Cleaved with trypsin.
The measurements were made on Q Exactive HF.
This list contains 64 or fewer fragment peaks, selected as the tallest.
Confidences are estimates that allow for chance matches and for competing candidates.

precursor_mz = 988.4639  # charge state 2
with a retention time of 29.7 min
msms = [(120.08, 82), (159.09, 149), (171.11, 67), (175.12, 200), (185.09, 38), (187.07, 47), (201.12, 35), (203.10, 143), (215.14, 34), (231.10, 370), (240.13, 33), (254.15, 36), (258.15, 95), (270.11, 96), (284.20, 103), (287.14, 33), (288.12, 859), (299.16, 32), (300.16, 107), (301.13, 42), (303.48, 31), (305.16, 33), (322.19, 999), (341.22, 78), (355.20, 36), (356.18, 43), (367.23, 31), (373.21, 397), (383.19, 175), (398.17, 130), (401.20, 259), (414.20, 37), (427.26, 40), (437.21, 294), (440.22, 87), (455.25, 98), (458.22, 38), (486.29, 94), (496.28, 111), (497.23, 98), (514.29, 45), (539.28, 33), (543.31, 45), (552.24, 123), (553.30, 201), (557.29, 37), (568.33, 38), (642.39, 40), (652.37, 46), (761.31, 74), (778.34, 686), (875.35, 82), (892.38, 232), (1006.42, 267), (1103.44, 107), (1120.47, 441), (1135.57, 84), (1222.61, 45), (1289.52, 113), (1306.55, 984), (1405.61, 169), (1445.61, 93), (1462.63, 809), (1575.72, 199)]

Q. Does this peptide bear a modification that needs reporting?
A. No, nothing to report.

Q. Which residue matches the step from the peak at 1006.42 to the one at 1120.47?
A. The peaks are 114.05 apart, matching asparagine (N) with residue mass 114.04.

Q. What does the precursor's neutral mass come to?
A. Mass (neutral) 1974.913 Da, computed as (m/z − 1.00728) × 2.

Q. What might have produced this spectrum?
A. TEGLLGVWNNNPEDDFR
Conf.: confident

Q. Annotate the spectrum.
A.
175.12	y1
322.19	y2
437.21	y3
552.24	y4
778.34	y6
892.38	y7
1006.42	y8
1120.47	y9
1306.55	y10
1405.61	y11
1462.63	y12
1575.72	y13
231.10	b2
288.12	b3
401.20	b4
514.29	b5
305.16	y2-NH3
761.31	y6-NH3
875.35	y7-NH3
1103.44	y9-NH3
1289.52	y10-NH3
1445.61	y12-NH3
270.11	b3-H2O
383.19	b4-H2O
496.28	b5-H2O
553.30	b6-H2O
652.37	b7-H2O
203.10	a2
373.21	a4
486.29	a5
171.11	internal GL
187.07	internal EG
284.20	internal GLL
300.16	internal EGL
301.13	internal WN
341.22	internal GLLG
120.08	immonium F
159.09	immonium W

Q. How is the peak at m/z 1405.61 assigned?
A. The peak at m/z 1405.61 comes from y11, that is, the last 11 residues (VWNNNPEDDFR), charge 1+.

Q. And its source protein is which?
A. Mucin-4 (MUC4, Q99102), residues 4833 to 4849.

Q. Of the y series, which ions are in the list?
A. y1, y2, y3, y4, y6, y7, y8, y9, y10, y11, y12 and y13.

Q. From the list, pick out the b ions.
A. b2, b3, b4 and b5.